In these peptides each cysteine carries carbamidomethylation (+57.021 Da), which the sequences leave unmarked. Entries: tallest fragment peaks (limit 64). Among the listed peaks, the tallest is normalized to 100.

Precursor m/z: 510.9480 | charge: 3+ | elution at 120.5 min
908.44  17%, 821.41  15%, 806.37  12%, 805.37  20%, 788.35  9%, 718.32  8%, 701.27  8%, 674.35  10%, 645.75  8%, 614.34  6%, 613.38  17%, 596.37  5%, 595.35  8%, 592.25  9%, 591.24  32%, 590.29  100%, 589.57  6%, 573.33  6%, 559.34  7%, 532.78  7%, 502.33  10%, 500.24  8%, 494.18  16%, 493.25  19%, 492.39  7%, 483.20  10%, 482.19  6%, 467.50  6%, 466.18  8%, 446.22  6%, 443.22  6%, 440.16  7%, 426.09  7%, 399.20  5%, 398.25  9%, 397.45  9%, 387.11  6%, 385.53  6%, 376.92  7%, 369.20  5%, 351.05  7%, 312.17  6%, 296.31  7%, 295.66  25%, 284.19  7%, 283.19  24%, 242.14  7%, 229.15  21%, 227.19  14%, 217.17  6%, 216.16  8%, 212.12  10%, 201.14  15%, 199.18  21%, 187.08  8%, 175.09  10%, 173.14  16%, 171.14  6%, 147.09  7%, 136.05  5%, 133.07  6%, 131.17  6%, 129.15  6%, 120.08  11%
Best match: LLDTIGISQPQW[+3.9949]R
Posterior probability: 85%
Elemental formula: C68H111N19O21
Calculated monoisotopic mass: 1529.8202 Da
Precursor mass error: +1.3 ppm
Bond coverage: 8 of 12
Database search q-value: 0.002
Source protein: Multifunctional protein CAD (Cad, B2RQC6)
Species: Mus musculus
Stretches of unproven order: D3-T4, I5-G6, Q11-W12
Fragment assignments: {"175.09": "y1", "199.18": "a2", "227.19": "b2", "295.66": "y4²⁺", "443.22": "b4", "493.25": "y3", "573.33": "y4-NH3", "590.29": "y4", "591.24": "y4 M+1", "613.38": "b6", "614.34": "b6 M+1", "718.32": "y5", "788.35": "y6-NH3", "805.37": "y6", "806.37": "y6 M+1"}

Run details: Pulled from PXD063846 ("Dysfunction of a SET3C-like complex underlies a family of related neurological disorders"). The sample originates from Mus musculus. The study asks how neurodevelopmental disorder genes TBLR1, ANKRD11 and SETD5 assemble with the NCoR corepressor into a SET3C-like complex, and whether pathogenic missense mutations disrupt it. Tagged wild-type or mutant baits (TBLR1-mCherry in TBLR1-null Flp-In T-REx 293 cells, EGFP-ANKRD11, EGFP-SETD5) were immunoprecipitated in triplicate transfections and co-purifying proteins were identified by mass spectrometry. Protease used: trypsin. Fragmented by HCD. Fragment masses are of low resolution, good to about 0.5 m/z.